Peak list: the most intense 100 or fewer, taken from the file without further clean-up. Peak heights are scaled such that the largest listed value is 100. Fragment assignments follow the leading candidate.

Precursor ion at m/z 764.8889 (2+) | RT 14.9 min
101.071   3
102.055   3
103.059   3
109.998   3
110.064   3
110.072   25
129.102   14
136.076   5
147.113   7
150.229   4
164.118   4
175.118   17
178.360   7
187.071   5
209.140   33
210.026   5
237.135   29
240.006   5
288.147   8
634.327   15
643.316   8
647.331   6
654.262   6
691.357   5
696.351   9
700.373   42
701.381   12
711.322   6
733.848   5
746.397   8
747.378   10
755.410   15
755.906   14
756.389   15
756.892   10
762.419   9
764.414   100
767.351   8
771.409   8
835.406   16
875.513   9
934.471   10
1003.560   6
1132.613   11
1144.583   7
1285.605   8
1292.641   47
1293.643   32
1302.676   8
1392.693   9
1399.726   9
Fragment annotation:
- y1 +R, 175.118
- y5, 634.327
- y6 +K, 762.419
- y7 +L, 875.513
- y8 +Q, 1003.560
- y9 +E, 1132.613
- y10 +C[+57.0215], 1292.641
- y11^2 +V, 696.351
- b2 +HV, 237.135
- b5 +C[+57.0215]EQ, 654.262
- b6 +L, 767.351
- a2, 209.140
- parent-NH3^2, 756.389
- imm(Q), 101.071
- imm(E), 102.055
- imm(H), 110.072
- parent-NH3^2 M+1, 756.892
- y10 M+1, 1293.643
Possible identities:
#1 HVC[+57.0215]EQLKPNFTR	almost certain, 99%
Molecular formula: C66H105N21O19S
Calculated monoisotopic mass: 1527.7616 Da
Precursor error: +1.1 ppm
Matched intensity: 43%
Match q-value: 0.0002
From protein: Glutathione-regulated potassium-efflux system protein KefB, putative (VC_0992, Q9KTB1)
Position in protein: 516-527
Organism: Vibrio cholerae
Observed mass: 1527.763 Da

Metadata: The sample is from Vibrio cholerae O1 biovar El Tor str. N16961. The sample: strain: N16961; material: membrane fraction; fraction: gel band 10. Proteolysis was carried out with trypsin. The instrument used was Orbitrap Fusion Lumos.